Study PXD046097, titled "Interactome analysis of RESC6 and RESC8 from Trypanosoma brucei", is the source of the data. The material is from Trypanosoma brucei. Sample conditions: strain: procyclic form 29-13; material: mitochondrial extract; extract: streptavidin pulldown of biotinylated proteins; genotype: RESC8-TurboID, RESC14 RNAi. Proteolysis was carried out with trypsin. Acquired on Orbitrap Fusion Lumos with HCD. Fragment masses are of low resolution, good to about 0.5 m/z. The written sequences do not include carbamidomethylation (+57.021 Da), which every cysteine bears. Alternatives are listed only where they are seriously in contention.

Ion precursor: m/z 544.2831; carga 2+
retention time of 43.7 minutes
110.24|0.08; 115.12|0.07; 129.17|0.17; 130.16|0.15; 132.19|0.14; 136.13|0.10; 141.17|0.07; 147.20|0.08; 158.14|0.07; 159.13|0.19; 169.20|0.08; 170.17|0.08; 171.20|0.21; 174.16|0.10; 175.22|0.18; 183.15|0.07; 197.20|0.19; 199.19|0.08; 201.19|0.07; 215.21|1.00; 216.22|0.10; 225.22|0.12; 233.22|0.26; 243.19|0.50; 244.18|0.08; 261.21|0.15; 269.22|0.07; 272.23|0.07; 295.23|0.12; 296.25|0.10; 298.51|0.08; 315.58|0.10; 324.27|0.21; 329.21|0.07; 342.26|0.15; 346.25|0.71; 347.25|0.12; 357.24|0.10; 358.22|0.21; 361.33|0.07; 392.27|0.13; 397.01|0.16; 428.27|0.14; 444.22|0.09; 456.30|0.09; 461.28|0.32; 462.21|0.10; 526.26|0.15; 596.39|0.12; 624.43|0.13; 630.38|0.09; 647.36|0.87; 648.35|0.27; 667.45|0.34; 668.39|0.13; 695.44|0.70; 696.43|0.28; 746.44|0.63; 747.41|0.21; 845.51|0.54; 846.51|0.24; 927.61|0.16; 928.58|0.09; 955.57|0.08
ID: EIVVWDGNR (near certain, 99%)
Formula: C48H74N14O15
Mass error: +5.4 ppm
Intensity explained: 52%
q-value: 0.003
Residues the ladder does not order: E1-I2, G7-N8
Ion assignments:
- y1+, 175.22
- y3+, 346.25
- y4+, 461.28
- y5+, 647.36
- y6+, 746.44
- y7+, 845.51
- b2+, 243.19
- b3+, 342.26
- y1-NH3+, 158.14
- y2-NH3+, 272.23
- y3-NH3+, 329.21
- y4-NH3+, 444.22
- b2-H2O+, 225.22
- b3-H2O+, 324.27
- a2+, 215.21
- immonium W, 159.13
- y4+ iso1, 462.21
- y5+ iso1, 648.35
- y6+ iso1, 747.41
- y7+ iso1, 846.51